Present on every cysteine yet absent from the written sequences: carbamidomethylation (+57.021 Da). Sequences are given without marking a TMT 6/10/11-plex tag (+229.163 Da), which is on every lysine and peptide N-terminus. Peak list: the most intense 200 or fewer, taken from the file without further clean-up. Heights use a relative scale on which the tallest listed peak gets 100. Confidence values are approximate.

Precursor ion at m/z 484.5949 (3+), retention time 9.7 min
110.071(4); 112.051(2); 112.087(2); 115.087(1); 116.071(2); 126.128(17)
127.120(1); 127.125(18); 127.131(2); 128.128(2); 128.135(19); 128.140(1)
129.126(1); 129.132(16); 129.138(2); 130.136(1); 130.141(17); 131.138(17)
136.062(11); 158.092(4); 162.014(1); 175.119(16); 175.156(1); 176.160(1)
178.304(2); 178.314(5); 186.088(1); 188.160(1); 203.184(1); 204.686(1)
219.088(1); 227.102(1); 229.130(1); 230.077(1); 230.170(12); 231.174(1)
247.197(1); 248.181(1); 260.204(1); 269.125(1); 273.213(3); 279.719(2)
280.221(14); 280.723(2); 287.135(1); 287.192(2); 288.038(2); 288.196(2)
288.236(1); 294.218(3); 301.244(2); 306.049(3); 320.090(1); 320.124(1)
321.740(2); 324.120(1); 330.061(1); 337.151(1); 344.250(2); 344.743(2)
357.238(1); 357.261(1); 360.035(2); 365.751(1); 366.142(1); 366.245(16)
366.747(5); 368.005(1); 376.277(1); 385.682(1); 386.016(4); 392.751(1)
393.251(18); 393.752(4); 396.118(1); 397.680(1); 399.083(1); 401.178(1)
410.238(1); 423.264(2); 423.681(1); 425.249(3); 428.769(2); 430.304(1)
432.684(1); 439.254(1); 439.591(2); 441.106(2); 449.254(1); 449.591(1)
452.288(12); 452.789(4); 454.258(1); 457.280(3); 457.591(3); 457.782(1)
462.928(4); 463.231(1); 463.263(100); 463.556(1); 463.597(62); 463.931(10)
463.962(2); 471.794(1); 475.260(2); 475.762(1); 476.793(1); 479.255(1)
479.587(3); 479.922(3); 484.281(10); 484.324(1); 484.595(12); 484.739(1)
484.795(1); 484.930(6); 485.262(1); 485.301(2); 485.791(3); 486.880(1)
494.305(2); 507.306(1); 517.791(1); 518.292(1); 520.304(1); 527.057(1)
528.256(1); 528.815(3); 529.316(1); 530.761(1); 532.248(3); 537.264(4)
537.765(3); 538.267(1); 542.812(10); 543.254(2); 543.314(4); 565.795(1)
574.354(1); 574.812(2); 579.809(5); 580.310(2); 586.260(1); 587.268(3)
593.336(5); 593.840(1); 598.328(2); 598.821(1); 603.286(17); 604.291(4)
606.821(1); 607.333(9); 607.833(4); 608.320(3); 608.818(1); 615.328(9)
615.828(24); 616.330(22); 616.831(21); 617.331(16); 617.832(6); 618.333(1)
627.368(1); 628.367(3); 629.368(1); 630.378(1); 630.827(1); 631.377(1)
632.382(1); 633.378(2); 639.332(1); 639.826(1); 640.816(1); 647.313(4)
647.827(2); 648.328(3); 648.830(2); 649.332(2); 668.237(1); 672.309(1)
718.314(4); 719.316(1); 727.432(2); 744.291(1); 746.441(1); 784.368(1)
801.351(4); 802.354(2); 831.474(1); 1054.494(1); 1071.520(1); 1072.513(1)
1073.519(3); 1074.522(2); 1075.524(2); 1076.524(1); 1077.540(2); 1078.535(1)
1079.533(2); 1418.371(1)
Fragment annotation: y1 +R (175.119); y5 (532.248); y6 +A (603.286); y7 +D (718.314); b1^2 +K (294.218); b3^2 +M(ox)D (425.249); b6^2 +AGG (517.791); b7^2 +N (574.812); b8^2 +E (639.332); y1-NH3 (158.092); y2-NH3 (287.135); y3-NH3 (401.178); y6-NH3 (586.260); y8-CH4SO (801.351); b3-H2O (831.474); precursor-CH4SO^3 (463.263); precursor^3 (484.595); R-NH3 immonium (112.087); tag ion (230.170); reporter ion (126.128); reporter ion (127.120); reporter ion (127.125); reporter ion (127.131); reporter ion (128.128); reporter ion (128.135); reporter ion (128.140); reporter ion (129.126); reporter ion (129.132); reporter ion (129.138); reporter ion (130.136); reporter ion (130.141); reporter ion (131.138); tag ion M+1 (231.174); precursor-CH4SO^3 M+1 (463.597); precursor-CH4SO^3 M+2 (463.931); precursor^3 M+1 (484.930); precursor^3 M+2 (485.262); b6^2 M+1 (518.292); y6 M+1 (604.291); y7 M+1 (719.316); y8-CH4SO M+1 (802.354)
Proposed peptides: {"KM(ox)DAGGNER": "90%"}
Mods: oxidation on M2
Elemental formula: C53[13C]8H104N16[15N]2O20S
Precursor error: +1.7 ppm
Backbone bonds with an ion: 7 of 8
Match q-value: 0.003
From protein: ADP-ribosylation factor GTPase-activating protein AGD7 (AGD7, O80925)
Protein positions: 71-79
Taxon: Arabidopsis thaliana
Observed mass: 1450.763 Da
Order not shown by the fragments: none

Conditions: Species: Arabidopsis thaliana. Sample details: strain: Col-4; material: seedlings; genotype: wild type; medium: half-strength Murashige and Skoog, 1% sucrose, agar; fraction: 5. Proteolysis was carried out with trypsin. MS2 spectra: HCD, acquired on Orbitrap Fusion Lumos.